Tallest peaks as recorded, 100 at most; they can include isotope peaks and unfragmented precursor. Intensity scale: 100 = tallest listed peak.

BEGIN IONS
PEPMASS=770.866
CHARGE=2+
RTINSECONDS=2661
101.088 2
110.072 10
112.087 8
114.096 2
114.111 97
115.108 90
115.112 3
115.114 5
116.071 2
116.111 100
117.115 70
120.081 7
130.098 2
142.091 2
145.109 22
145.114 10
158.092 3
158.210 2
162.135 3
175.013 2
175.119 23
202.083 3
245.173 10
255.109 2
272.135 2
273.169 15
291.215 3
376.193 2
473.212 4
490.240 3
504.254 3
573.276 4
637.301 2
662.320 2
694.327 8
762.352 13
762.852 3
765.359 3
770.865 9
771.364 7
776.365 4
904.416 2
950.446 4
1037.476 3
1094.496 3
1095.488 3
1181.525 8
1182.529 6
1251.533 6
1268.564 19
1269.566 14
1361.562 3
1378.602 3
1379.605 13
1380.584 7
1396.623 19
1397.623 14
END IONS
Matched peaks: 112.087 R-NH3 immonium, 114.111 tag reporter, 115.108 tag reporter, 115.112 tag reporter, 115.114 tag reporter, 116.111 tag reporter, 117.115 tag reporter, 120.081 F immonium, 145.109 whole tag, 158.092 y1-NH3, 175.119 y1, 202.083 internal-NS, 245.173 a1, 272.135 y2-NH3, 273.169 b1, 376.193 y3, 473.212 y4-NH3, 490.240 y4, 504.254 b4, 573.276 b5-H2O, 637.301 y5, 662.320 b6, 694.327 y6, 762.352 p-NH3^2+, 762.852 p-NH3^2+ isotope, 765.359 y7, 770.865 p^2+, 771.364 p^2+ isotope, 776.365 b7, 904.416 b9, 950.446 y9, 1037.476 y10, 1094.496 y11, 1181.525 y12, 1182.529 y12 isotope, 1251.533 y13-NH3, 1268.564 y13, 1269.566 y13 isotope
Potential peptides:
- (itraq4)-QSSGSANAGFNSNR	firm
Modified residues: an iTRAQ 4-plex tag on the N-terminus | Molecular formula: C58[13C]3H97N22[15N]O24 | Calculated monoisotopic mass: 1539.7148 Da | Matched intensity: 85% | Backbone bonds with an ion: 12 of 13 | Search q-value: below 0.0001 | Source protein: ATP-dependent RNA helicase DDX3Y (Ddx3y, Q62095) | Organism: Mus musculus | Measured neutral mass: 1539.717 Da | Order taken from the database: S12-N13

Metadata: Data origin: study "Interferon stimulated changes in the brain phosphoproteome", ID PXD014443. The sample comes from Mus musculus. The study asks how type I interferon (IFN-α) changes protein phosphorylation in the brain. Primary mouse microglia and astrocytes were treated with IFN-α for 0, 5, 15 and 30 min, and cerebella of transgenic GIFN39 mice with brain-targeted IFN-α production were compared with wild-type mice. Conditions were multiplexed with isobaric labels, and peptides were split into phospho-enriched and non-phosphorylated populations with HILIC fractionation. Sample details: material: primary astrocytes; extract: singly phosphorylated peptides; fraction: 2. The protease here was trypsin. Note that the instrument was Q Exactive.